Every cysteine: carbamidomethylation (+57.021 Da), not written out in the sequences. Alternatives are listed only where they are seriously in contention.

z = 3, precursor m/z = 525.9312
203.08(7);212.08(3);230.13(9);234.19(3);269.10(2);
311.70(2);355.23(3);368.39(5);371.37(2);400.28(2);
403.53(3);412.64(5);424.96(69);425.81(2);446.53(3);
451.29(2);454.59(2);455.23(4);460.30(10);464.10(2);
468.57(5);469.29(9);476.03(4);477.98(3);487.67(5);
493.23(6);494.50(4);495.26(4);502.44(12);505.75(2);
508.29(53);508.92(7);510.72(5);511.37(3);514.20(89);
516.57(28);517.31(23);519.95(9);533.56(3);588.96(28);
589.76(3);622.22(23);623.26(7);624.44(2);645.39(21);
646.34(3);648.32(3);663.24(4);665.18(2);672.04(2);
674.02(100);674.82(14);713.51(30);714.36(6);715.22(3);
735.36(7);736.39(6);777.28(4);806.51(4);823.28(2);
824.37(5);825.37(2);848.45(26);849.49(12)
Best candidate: DNGIRPSTIEQMSK - near certain
Modified residues: none; Molecular formula: C64H110N20O24S; Precursor error: -0.3 ppm; Cleavages seen: 7 of 13; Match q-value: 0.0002
Fragment matches:
212.08	b2-H2O
230.13	b2
234.19	y2
269.10	b3-H2O
400.28	b4
493.23	y4
519.95	precursor-H2O+++
588.96	y10++
622.22	y5
623.26	y5 iso1
645.39	y11++
674.02	y12++
735.36	y6

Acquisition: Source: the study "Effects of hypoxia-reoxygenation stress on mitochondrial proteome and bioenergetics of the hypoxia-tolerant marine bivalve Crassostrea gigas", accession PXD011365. Sample from Magallana gigas. Experimental condition: material: gill mitochondria; extract: phosphoprotein-enriched mitochondrial proteins. Protease for the digest: trypsin. Fragment tolerance: 0.5 m/z.